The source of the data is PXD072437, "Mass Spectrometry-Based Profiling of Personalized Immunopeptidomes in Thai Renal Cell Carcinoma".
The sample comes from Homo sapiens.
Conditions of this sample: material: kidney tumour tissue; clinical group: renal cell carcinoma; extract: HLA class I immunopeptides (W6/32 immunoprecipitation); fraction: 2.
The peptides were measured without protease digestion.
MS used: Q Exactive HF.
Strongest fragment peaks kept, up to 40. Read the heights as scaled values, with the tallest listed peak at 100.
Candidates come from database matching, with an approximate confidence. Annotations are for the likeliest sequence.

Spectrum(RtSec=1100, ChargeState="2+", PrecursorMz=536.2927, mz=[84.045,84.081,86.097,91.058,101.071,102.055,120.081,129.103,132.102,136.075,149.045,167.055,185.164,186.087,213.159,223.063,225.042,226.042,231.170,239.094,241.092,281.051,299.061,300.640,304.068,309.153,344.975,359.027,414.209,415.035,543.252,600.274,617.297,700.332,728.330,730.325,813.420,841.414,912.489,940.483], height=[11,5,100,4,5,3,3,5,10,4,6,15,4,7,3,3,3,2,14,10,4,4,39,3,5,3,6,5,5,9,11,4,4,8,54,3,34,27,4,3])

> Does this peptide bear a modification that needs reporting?
No, nothing to report.

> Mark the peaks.
132.102 [y1] | 231.170 [y2] | 414.209 [b4] | 543.252 [b5] | 600.274 [b6] | 300.640 [b6 2+] | 728.330 [b7] | 841.414 [b8] | 940.483 [b9] | 213.159 [y2-H2O] | 700.332 [a7] | 813.420 [a8] | 912.489 [a9] | 186.087 [int. GQ] | 84.045 [imm E-H2O] | 86.097 [imm L/I] | 101.071 [imm Q] | 102.055 [imm E]

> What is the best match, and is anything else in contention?
1) REGAEGQIVL, probability 99%

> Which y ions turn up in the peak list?
y1 and y2.